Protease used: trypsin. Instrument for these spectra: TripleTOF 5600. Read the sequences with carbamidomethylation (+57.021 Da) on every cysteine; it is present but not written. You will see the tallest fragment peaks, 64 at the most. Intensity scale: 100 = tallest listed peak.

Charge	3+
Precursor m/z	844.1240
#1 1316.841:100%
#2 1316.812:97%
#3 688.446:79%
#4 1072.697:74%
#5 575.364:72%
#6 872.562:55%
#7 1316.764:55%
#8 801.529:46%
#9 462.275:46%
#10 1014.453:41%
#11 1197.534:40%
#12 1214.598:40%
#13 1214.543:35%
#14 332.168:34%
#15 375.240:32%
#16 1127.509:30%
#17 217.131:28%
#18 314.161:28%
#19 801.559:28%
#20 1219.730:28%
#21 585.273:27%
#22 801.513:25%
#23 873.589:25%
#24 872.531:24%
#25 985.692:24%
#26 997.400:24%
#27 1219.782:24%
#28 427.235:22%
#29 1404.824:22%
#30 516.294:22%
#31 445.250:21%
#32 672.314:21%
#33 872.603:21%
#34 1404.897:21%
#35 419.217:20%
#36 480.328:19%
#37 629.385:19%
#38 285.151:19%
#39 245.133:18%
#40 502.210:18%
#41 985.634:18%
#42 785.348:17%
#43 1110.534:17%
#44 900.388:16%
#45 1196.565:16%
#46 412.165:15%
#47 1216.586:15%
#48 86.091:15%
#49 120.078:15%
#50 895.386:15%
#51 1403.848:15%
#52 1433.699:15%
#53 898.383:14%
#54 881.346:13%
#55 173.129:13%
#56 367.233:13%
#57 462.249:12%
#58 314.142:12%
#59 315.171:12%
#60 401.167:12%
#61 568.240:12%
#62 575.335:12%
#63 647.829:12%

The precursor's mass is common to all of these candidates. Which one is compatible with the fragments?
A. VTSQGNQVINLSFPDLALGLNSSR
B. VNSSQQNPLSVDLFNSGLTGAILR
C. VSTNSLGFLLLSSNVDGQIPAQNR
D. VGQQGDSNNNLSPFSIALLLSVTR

Choice D, VGQQGDSNNNLSPFSIALLLSVTR.

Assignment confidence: firm
Peaks accounted for: [(120.078, "imm. F"), (285.151, "b3"), (315.171, "NLS internal"), (375.240, "y3"), (445.250, "y4-NH3"), (462.275, "y4"), (568.240, "b6-NH3"), (575.364, "y5"), (585.273, "b6"), (688.446, "y6"), (801.513, "y7"), (872.562, "y8"), (900.388, "b9"), (985.634, "y9"), (997.400, "b10-NH3"), (1072.697, "y10"), (1127.509, "b11"), (1197.534, "b12-NH3"), (1214.543, "b12"), (1219.730, "y11"), (1316.812, "y12"), (1403.848, "y13")]